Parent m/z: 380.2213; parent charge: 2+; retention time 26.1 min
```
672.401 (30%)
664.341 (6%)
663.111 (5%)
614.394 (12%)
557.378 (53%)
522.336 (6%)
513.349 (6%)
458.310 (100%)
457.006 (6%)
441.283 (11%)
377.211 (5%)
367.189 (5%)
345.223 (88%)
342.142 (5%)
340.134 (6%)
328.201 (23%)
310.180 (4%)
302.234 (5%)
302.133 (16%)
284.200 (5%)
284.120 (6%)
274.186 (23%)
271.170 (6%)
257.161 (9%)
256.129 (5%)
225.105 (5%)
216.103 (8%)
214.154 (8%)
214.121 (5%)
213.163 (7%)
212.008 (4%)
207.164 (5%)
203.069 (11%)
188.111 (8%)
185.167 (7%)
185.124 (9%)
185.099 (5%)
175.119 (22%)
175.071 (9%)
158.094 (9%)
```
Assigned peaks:
mz,ion
175.12,y1 +R
274.19,y2 +V
345.22,y3 +A
458.31,y4 +L
557.38,y5 +V
672.40,y6 +D
203.07,b2 +SD
302.13,b3 +V
158.09,y1-NH3
257.16,y2-NH3
328.20,y3-NH3
441.28,y4-NH3
284.12,b3-H2O
175.07,a2
Candidate sequences:
1) SDVLAVR (confidence 99%)
Mods: none; Formula: C32H58N10O11; Calculated monoisotopic mass: 758.4287 Da; Error: -0.8 ppm; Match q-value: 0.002; Source protein: Pyruvate kinase PKLR (Pklr, P12928); Peptide ends: one end was not made by the enzyme; Order not fixed by the main ion series: none

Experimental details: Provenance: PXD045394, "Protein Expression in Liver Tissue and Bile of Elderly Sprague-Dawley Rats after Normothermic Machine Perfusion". Taxon: Rattus norvegicus. Liver tissue homogenized and lyophilized; bile after 6 h perfusion; FASP digestion and desalting; nanoHPLC (UltiMate 3000) coupled to ESI-QTOF Impact II; ProteinScape label-free quantification, emPAI for bile. The sample: strain: Sprague-Dawley; material: liver tissue. The proteins were cleaved with trypsin. The instrument used was impact II.